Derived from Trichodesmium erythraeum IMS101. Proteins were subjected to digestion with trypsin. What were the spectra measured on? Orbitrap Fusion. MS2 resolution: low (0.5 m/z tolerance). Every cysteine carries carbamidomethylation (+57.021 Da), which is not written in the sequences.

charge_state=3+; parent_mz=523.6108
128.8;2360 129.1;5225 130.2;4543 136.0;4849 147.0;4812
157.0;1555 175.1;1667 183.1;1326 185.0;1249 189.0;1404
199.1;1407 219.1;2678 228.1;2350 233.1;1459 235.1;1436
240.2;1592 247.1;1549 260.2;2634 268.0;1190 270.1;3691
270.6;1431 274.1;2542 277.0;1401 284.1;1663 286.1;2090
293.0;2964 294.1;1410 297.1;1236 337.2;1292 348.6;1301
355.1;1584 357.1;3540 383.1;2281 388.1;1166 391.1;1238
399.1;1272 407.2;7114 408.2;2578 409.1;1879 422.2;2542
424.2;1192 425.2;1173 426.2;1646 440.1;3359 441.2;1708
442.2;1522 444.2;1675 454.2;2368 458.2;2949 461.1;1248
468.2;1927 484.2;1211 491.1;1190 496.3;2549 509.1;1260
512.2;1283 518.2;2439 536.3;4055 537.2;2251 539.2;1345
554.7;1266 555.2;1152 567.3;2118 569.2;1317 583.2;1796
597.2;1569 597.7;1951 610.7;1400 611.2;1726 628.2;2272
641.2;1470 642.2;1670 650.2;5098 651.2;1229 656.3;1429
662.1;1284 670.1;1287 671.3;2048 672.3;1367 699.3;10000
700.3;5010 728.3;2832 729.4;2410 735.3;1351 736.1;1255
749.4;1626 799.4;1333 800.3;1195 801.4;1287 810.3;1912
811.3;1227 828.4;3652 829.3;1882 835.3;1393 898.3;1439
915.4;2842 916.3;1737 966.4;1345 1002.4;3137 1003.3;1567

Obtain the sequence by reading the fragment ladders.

Precursor at m/z 523.6108 and 3+, hence neutral mass 1567.811 Da.

y series from the C-terminal end, starting value H2O + H+ (19.018):
y1 147.0: +128.0 = K/Q
y2 260.2: +113.2 = L/I
y3 407.2: +147.0 = F
y4 536.3: +129.1 = E
y5 699.3: +163.0 = Y
y6 828.4: +129.1 = E
y7 915.4: +87.0 = S
y8 1002.4: +87.0 = S
Gap between the last y ion and the whole peptide (MH+): 566.4 = residues not identified by this step

b-ion series, N-terminus onward, starting at 1.007 (a proton):
b2 228.1: +227.1 = a gap consistent with A + R, or K/Q + V, or L/I + N
b3 357.1: +129.0 = E
b4 454.2: +97.1 = P
b5 567.3: +113.1 = L/I

Reading, N- to C-terminus: (227.1 Da)EPLSSEYEFL(K/Q) (unresolved stretches are given as masses). Each L may be isoleucine.

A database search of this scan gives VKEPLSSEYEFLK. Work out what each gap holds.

VK accounts for the 227.1 gap (calc. 227.163).
Its calculated mass is 1567.813 Da, and the precursor gives 1567.811.

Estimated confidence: 99%
Fragment annotation: 699.3 y5; 407.2 y3; 129.1 y1-H2O; 700.3 y5 iso1; 136.0 imm. Y; 147.0 y1; 536.3 y4; 828.4 y6; 357.1 b3; 1002.4 y8; 458.2 y7++; 915.4 y7; 260.2 y2; 408.2 y3 iso1; 454.2 b4; 228.1 b2; 567.3 b5; 671.3 y11++; 829.3 y6 iso1; 916.3 y7 iso1; 284.1 b5++; 1003.3 y8 iso1; 735.3 y12++